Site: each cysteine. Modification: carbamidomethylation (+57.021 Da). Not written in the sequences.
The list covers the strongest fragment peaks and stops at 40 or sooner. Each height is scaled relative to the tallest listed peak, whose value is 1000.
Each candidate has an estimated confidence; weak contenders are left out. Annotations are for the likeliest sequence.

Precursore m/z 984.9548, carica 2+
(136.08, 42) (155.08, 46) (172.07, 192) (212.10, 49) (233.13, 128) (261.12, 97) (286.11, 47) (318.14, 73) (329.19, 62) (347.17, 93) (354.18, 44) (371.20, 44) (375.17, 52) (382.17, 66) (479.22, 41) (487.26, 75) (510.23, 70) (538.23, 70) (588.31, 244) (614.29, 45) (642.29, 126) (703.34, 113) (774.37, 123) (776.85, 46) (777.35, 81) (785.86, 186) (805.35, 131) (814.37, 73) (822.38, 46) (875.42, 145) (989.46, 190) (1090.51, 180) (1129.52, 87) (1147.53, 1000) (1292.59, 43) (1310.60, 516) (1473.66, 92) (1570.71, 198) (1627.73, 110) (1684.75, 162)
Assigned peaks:
136.08	Imm-Y
155.08	int GP
172.07	b(2)
212.10	int GGP
233.13	int PY-CO
261.12	int PY
318.14	int GPY
329.19	y(3)
375.17	int GGPY
382.17	b(5)-NH3
479.22	b(6)-NH3
487.26	y(5)
588.31	y(6)
642.29	b(7)-NH3
703.34	y(7)
774.37	y(8)
776.85	y(15)-H2O(2+)
777.35	y(15)-H2O(2+) 13C
785.86	y(15)(2+)
805.35	b(8)-NH3
814.37	y(16)(2+)
822.38	b(8)
875.42	y(9)
989.46	y(10)
1090.51	y(11)
1129.52	y(12)-H2O
1147.53	y(12)
1292.59	y(13)-H2O
1310.60	y(13)
1473.66	y(14)
1570.71	y(15)
1627.73	y(16)
1684.75	y(17)
Candidate: GNIGGPYYGTNTADTGTGPR, 0.99
Modified residues: none; Explained intensity: 92%; Cleavages seen: 15 of 19; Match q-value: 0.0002; Cleavage: one end was not made by the enzyme

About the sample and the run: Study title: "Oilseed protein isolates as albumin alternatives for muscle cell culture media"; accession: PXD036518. Digestion of the proteins employed trypsin. Acquisition: HCD on Orbitrap Exploris 480.